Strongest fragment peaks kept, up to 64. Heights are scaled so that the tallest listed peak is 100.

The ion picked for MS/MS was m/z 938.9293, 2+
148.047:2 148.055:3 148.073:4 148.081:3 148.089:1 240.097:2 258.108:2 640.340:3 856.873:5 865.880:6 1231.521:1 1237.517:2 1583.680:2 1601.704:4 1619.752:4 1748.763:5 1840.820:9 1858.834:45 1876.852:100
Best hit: EQLEEEEEAKHNLEK + a sodium ion in place of a proton (+21.982 Da) (site open)
Probability correct: 40%
Other candidates: anything else (prob. 60%)
Peak identities:
y5 640.340
y13 1619.752
b2 258.108
b10 1237.517
b13 1601.704
b14(2+) 865.880
b2-H2O 240.097
b13-H2O 1583.680
b14-H2O(2+) 856.873
precursor 1876.852

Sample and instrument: Taxonomy: Homo sapiens. The sample: strain: Jurkat T cells with Raji B cells; material: cell lysate; extract: Strep-Tactin affinity purification of PD-1 complexes. Proteins were proteolysed with trypsin. Instrument used: Orbitrap Fusion Lumos. The peak lists were processed by MaxQuant, which moves fragments of known charge to their 1+ m/z.